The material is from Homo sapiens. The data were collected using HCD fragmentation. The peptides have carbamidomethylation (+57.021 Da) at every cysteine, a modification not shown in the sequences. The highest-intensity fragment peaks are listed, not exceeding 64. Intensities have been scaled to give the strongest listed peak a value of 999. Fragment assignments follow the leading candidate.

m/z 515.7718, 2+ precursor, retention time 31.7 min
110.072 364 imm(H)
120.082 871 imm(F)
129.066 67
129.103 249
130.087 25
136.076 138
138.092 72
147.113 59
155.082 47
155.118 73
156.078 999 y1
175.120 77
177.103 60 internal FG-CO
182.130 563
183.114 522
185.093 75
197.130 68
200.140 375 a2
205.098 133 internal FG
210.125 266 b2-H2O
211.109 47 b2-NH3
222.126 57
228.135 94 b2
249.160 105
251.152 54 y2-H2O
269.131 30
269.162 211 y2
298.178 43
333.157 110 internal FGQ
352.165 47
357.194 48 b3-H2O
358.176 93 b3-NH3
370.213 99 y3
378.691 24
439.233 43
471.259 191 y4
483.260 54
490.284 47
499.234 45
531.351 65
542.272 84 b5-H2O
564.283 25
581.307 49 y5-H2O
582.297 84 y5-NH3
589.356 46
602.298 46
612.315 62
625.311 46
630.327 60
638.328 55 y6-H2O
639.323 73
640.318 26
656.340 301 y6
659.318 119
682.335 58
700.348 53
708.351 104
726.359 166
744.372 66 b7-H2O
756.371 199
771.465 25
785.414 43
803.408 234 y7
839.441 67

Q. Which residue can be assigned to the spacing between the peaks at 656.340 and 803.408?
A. The gap is 147.068, which matches phenylalanine (F), residue mass 147.068.

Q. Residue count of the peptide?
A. Residues: 9.

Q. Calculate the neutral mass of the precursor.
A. 1029.529 Da, i.e. (m/z − 1.00728) × 2.

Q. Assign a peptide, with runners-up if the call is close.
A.
#1 QVFGQTTIH - confident

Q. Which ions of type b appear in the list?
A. b2.

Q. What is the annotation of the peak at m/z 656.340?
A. The peak at m/z 656.340 is assigned to y6, which represents the last 6 residues (GQTTIH), charge 1+.